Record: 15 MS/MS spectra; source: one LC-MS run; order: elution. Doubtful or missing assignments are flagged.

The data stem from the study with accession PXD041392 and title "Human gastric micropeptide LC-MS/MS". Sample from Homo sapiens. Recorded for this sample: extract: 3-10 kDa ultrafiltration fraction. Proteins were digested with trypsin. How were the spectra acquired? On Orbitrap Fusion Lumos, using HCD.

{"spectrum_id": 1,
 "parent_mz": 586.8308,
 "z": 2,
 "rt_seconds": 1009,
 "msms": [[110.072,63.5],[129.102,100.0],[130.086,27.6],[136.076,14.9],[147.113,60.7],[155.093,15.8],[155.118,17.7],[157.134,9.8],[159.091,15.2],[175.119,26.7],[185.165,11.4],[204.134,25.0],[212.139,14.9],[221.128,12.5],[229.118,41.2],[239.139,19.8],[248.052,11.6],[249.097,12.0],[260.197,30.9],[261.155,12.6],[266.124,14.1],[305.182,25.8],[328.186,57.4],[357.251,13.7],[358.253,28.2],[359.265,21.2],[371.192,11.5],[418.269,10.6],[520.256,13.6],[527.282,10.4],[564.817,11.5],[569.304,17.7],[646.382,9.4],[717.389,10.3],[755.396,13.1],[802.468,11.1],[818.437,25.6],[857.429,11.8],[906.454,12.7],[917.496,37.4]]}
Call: [Delta:H(2)C(2)]-TKDGVVEITGK (confidence 85%)
Peak identities: 129.102 y1-H2O; 130.086 y1-NH3; 147.113 y1; 204.134 y2; 239.139 b2-NH3; 305.182 y3; 328.186 VVE internal; 371.192 b3; 418.269 y4; 527.282 b5; 646.382 y6; 755.396 b7; 802.468 y8; 917.496 y9

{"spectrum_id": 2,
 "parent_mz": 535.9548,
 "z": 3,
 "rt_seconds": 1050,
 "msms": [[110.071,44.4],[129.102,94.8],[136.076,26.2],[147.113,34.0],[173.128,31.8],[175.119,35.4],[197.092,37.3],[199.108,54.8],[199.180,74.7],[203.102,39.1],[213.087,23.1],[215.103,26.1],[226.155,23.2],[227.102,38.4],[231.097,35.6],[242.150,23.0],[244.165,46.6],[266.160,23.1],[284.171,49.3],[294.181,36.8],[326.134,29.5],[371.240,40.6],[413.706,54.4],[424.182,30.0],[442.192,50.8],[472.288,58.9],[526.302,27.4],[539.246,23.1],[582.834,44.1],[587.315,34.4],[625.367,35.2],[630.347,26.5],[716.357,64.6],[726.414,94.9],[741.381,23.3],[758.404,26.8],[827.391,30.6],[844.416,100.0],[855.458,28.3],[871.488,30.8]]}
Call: [Delta:H(2)C(2)]-EATNPPVIQEEKPK (confidence 85%)
Peak identities: 129.102 y1-H2O; 147.113 y1; 199.108 a2; 226.155 y2-H2O; 227.102 b2; 242.150 y4-H2O^2+; 244.165 y2; 294.181 PPV internal; 424.182 b4-H2O; 442.192 b4; 539.246 b5; 582.834 y10^2+; 630.347 y5; 741.381 y6-NH3; 758.404 y6; 871.488 y7

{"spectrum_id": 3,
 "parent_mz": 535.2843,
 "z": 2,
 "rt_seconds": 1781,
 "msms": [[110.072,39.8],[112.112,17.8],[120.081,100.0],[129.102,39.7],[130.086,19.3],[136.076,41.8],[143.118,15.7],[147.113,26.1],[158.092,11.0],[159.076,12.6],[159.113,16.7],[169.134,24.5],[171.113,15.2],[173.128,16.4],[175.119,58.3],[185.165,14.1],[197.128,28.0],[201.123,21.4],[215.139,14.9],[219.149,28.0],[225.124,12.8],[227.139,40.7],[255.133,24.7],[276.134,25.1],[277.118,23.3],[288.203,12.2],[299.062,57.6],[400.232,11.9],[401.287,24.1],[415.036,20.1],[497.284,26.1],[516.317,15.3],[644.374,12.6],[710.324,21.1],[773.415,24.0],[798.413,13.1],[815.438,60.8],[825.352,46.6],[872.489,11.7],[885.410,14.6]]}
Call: [Delta:H(2)C(2)]-LDGNQDLIR (confidence 85%)
Peak identities: 112.112 a1; 158.092 y1-NH3; 175.119 y1; 227.139 a2; 255.133 b2; 288.203 y2; 401.287 y3; 516.317 y4; 644.374 y5; 798.413 y7-NH3; 815.438 y7

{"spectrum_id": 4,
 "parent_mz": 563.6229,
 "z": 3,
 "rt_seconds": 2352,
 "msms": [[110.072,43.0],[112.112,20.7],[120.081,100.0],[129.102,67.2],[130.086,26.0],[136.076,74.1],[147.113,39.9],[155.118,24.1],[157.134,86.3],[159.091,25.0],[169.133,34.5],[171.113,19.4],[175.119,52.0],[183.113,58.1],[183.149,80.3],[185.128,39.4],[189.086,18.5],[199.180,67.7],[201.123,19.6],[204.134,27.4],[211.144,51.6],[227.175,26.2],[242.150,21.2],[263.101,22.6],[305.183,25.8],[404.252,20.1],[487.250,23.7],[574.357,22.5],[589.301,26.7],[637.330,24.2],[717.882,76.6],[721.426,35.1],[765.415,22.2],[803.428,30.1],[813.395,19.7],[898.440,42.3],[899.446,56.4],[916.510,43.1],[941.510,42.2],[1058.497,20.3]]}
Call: [Delta:H(2)C(2)]-VGIDTPDIDIHGPEGK (confidence 40%)
Peak identities: 110.072 H immonium; 129.102 y1-H2O; 130.086 y1-NH3; 147.113 y1; 155.118 a2; 183.113 b2; 204.134 y2; 487.250 y5; 589.301 y11^2+

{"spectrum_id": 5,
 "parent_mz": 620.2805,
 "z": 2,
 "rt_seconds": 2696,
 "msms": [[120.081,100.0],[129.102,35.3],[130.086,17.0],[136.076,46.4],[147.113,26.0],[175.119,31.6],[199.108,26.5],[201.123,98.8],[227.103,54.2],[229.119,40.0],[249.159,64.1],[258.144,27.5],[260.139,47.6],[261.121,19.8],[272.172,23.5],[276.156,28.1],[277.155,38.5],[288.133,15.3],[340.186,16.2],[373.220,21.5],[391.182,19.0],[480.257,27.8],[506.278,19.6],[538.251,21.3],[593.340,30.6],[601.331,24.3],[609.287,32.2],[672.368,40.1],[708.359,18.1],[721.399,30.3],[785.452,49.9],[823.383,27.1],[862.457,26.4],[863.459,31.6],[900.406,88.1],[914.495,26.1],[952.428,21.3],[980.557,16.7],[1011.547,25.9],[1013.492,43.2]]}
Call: [Delta:H(2)C(2)]-NFEDVAFDEK (confidence 85%)
Peak identities: 120.081 F immonium; 129.102 y1-H2O; 130.086 y1-NH3; 147.113 y1; 258.144 y2-H2O; 260.139 a2; 276.156 y2; 288.133 b2; 391.182 y3; 538.251 y4; 609.287 y5; 708.359 y6; 823.383 y7; 952.428 y8

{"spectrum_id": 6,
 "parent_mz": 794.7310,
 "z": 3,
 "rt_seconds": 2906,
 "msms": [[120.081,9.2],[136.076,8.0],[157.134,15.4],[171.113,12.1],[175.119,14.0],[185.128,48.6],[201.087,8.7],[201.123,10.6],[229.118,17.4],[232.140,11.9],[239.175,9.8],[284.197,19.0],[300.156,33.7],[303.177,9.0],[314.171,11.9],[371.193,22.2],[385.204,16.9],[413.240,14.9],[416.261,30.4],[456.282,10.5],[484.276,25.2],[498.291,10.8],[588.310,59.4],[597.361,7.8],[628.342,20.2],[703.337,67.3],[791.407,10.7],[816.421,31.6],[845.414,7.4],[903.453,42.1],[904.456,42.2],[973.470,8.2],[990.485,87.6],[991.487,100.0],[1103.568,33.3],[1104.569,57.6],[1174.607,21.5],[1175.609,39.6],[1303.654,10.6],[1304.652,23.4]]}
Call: no peptide assigned

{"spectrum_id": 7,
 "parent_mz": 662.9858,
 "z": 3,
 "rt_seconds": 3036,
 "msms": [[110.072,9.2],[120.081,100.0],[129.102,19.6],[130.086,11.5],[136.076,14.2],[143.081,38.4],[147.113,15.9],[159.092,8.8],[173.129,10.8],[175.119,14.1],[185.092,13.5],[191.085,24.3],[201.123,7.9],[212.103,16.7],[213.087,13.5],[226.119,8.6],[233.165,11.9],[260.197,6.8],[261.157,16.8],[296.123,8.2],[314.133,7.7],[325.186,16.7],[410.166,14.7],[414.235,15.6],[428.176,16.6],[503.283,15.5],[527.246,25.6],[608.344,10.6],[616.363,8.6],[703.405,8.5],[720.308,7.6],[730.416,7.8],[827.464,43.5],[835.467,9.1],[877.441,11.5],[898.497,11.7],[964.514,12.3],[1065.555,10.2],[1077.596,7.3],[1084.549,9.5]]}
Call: [Delta:H(2)C(2)]-DATNVGDEGGFAPNILENK (confidence 90%)
Peak identities: 120.081 F immonium; 129.102 y1-H2O; 130.086 y1-NH3; 147.113 y1; 185.092 a2; 212.103 PN internal; 213.087 b2; 261.157 y2; 296.123 b3-H2O; 314.133 b3; 325.186 PNI internal; 410.166 b4-H2O; 414.235 y7^2+; 428.176 b4; 503.283 y4; 527.246 b5; 616.363 y5; 730.416 y6; 827.464 y7; 898.497 y8

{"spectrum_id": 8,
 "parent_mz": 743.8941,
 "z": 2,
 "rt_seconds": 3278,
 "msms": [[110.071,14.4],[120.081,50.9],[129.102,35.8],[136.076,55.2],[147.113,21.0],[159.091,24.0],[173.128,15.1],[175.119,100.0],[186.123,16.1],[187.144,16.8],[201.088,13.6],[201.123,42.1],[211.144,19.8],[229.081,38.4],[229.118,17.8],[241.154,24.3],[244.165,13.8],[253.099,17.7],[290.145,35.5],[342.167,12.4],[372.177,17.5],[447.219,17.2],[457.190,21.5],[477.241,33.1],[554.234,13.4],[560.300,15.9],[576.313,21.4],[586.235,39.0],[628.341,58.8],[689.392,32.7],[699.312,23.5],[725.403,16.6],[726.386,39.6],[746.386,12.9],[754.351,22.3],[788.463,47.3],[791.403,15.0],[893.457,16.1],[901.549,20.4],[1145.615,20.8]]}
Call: [Delta:H(2)C(2)]-SDIDEIVLVGGSTR (confidence 90%)
Peak identities: 175.119 y1; 201.088 a2; 201.123 DI-CO internal; 229.081 b2; 229.118 DI internal; 342.167 b3; 457.190 b4; 477.241 y5; 576.313 y6; 586.235 b5; 689.392 y7; 699.312 b6; 788.463 y8; 893.457 b8-H2O; 901.549 y9; 1145.615 y11

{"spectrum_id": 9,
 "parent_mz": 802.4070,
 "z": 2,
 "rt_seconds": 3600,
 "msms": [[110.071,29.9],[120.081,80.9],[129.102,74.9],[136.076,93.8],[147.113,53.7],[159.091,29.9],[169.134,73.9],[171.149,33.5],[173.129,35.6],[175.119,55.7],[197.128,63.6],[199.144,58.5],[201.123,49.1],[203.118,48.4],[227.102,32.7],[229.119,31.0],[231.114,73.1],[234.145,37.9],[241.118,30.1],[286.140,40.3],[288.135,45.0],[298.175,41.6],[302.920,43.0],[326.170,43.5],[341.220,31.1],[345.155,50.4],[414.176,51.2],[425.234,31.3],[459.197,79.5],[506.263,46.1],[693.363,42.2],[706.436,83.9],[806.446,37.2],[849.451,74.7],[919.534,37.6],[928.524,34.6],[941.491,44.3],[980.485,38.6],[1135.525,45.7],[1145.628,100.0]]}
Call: [Delta:H(2)C(2)]-FGGGNPELLTQMVSK (confidence 90%)
Peak identities: 120.081 F immonium; 129.102 y1-H2O; 147.113 y1; 203.118 a2; 231.114 b2; 234.145 y2; 288.135 b3; 345.155 b4; 459.197 b5; 693.363 y6; 806.446 y7; 919.534 y8; 1145.628 y10

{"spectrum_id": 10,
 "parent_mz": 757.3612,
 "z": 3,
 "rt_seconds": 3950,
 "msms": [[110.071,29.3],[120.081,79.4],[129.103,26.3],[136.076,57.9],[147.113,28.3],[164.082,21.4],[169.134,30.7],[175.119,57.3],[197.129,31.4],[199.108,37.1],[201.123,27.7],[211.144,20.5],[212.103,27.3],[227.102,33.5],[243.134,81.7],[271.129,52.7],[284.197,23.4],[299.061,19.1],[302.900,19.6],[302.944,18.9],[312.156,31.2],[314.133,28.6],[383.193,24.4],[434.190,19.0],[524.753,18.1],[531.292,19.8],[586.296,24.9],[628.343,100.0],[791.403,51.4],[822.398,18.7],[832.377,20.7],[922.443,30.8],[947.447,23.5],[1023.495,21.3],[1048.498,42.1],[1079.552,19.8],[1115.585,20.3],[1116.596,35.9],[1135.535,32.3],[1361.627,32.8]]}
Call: [Acetyl]-DLYANNVLSGGTTMYPGIADR (confidence 35%)
Peak identities: 136.076 Y immonium; 175.119 y1; 201.123 LS internal; 243.134 a2; 271.129 b2; 434.190 b3; 531.292 y5; 628.343 y6; 791.403 y7; 832.377 b7; 922.443 y8; 1023.495 y9; 1048.498 y20-NH3^2+; 1135.535 parent^2+

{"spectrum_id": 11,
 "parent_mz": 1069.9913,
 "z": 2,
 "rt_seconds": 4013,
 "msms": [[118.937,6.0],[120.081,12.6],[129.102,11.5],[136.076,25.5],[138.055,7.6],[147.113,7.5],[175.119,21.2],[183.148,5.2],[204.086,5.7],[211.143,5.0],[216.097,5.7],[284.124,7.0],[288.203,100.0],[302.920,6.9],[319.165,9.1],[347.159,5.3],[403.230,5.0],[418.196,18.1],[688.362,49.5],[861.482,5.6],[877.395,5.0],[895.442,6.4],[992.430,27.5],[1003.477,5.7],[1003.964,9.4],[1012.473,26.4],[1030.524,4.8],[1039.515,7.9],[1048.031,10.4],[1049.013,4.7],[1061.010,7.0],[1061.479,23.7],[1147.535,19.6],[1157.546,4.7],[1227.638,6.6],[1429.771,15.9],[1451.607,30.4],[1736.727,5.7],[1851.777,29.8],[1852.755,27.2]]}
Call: DQQEAALVDMVNDGVEDLR and a sodium ion in place of a proton (+21.982 Da), position not fixed by the fragments (confidence 40%)
Peak identities: 175.119 y1; 216.097 a2; 288.203 y2; 403.230 y3; 688.362 y6; 877.395 b8; 992.430 b9; 1003.964 y18-NH3^2+; 1012.473 y18^2+; 1061.479 parent-NH3^2+; 1147.535 y10; 1451.607 b13; 1736.727 b16; 1851.777 b17

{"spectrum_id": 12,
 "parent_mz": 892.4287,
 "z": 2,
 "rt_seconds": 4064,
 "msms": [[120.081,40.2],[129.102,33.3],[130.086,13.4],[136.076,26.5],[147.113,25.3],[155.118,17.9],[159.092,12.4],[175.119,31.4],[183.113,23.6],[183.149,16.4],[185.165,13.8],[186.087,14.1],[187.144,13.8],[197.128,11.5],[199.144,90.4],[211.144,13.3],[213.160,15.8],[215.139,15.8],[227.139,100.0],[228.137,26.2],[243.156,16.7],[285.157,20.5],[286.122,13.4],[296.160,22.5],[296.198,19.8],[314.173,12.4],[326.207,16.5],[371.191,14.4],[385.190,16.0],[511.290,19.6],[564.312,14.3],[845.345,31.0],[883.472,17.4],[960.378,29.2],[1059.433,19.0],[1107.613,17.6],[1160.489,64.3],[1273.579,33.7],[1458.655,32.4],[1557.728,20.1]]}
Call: [Delta:H(2)C(2)]-TVVGQITVDMMYGGMR (confidence 80%)
Peak identities: 136.076 Y immonium; 175.119 y1; 186.087 GQ internal; 187.144 IT-CO internal; 197.128 IT-H2O internal; 199.144 a2; 215.139 IT internal; 227.139 b2; 285.157 VGQ internal; 326.207 b3; 511.290 b5; 845.345 y7; 960.378 y8; 1059.433 y9; 1160.489 y10; 1273.579 y11; 1458.655 y13; 1557.728 y14

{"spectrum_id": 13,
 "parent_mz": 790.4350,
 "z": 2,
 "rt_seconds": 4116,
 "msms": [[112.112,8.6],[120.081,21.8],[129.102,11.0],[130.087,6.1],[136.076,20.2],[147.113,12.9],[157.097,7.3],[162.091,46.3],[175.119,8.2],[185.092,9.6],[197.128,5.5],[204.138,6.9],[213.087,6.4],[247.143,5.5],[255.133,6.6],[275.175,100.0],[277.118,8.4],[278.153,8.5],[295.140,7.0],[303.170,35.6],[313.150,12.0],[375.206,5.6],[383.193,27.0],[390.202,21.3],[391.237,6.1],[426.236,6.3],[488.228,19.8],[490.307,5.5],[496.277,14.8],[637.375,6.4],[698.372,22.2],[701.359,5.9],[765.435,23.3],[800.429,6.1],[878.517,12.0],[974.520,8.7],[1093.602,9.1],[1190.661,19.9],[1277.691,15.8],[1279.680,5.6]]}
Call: [Delta:H(2)C(2)]-LYSPSQIGAFVLMK (confidence 85%)
Peak identities: 112.112 a1; 120.081 F immonium; 129.102 y1-H2O; 130.087 y1-NH3; 136.076 Y immonium; 147.113 y1; 157.097 SP-CO internal; 185.092 SP internal; 247.143 FV internal; 275.175 a2; 278.153 y2; 295.140 PSQ-H2O internal; 303.170 b2; 313.150 PSQ internal; 390.202 b3; 391.237 y3; 426.236 PSQI internal; 490.307 y4; 637.375 y5; 765.435 y7; 878.517 y8; 1093.602 y10; 1190.661 y11; 1277.691 y12

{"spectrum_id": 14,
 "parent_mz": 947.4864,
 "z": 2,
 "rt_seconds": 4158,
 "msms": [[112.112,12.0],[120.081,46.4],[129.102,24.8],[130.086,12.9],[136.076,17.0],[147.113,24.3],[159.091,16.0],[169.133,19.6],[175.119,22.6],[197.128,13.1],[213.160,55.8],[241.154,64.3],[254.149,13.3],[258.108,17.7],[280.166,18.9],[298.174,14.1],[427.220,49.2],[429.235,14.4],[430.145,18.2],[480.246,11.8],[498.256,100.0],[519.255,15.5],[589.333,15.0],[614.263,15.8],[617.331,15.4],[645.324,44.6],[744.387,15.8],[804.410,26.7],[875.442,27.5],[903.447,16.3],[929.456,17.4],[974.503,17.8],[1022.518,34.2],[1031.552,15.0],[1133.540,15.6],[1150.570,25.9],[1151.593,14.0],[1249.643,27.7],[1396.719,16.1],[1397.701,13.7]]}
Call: [Delta:H(2)C(2)]-ITGEAFVQFASQELAEK (confidence 90%)
Peak identities: 112.112 a1; 120.081 F immonium; 129.102 y1-H2O; 130.086 y1-NH3; 147.113 y1; 213.160 a2; 241.154 b2; 258.108 QE internal; 280.166 b3-H2O; 298.174 b3; 427.220 b4; 480.246 b5-H2O; 498.256 b5; 617.331 a6; 645.324 b6; 744.387 b7; 804.410 y7; 875.442 y8; 1022.518 y9; 1133.540 y10-NH3; 1150.570 y10; 1249.643 y11; 1396.719 y12

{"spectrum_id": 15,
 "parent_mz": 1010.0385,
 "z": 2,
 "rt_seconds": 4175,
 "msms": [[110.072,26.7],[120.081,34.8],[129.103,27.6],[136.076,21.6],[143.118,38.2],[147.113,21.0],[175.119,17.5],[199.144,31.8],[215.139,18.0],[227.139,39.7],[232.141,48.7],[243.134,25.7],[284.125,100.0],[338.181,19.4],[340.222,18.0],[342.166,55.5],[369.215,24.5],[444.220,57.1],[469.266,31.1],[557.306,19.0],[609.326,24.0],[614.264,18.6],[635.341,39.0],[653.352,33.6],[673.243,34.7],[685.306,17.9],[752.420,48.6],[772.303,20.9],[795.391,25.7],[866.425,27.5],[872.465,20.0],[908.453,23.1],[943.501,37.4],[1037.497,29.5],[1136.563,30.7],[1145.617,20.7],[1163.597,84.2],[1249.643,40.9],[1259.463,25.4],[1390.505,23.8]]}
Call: [Acetyl]-LALETTVLVESYTLPDGR (confidence 90%)
Peak identities: 136.076 Y immonium; 175.119 y1; 199.144 a2; 227.139 b2; 232.141 y2; 340.222 b3; 444.220 y4; 469.266 b4; 557.306 y5; 653.352 b6-H2O; 752.420 b7-H2O; 908.453 y8; 1037.497 y9; 1136.563 y10; 1249.643 y11